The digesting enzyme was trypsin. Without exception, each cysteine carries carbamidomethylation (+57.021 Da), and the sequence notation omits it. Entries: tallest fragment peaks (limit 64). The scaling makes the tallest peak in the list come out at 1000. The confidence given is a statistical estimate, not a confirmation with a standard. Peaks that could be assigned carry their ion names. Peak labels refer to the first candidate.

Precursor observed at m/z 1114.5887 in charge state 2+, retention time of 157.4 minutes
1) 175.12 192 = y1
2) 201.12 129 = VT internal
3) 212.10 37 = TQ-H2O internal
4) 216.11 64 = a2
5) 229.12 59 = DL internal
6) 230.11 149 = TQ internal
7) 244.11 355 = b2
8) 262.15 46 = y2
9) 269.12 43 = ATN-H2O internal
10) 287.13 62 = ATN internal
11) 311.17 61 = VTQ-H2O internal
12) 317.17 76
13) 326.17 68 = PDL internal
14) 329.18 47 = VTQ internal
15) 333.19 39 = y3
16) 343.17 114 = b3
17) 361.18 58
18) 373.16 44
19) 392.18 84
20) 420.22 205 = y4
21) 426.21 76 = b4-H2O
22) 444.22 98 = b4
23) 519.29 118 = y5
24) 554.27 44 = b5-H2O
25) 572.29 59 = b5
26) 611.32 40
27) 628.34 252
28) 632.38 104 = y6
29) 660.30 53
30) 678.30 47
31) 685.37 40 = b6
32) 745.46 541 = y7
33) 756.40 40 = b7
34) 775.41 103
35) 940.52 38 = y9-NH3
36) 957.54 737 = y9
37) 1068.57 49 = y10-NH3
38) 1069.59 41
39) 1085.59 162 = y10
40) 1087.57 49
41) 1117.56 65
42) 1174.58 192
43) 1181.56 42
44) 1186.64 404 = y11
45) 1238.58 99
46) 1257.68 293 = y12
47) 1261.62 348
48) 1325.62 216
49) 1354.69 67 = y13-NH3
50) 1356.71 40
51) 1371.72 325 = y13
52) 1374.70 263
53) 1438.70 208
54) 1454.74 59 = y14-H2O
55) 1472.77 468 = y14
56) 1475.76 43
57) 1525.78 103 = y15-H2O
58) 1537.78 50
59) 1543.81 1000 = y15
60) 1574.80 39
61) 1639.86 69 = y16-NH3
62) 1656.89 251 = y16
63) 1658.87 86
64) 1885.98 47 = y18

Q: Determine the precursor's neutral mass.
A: 2227.163 Da, obtained as 2 × (m/z − 1.00728).

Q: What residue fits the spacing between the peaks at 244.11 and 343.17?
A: The spacing of 99.06 matches valine (V), whose residue mass is 99.07.

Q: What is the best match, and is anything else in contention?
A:
1. GWVTQIATNATQPDLLVSASR (prob. 99%)

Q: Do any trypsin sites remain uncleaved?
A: No missed sites.

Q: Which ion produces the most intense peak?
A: Peak at m/z 1543.81, assigned y15: the last 15 residues (ATNATQPDLLVSASR), charge 1+.

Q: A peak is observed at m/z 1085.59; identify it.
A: That's y10 at m/z 1085.59, in other words the last 10 residues (QPDLLVSASR), charge 1+.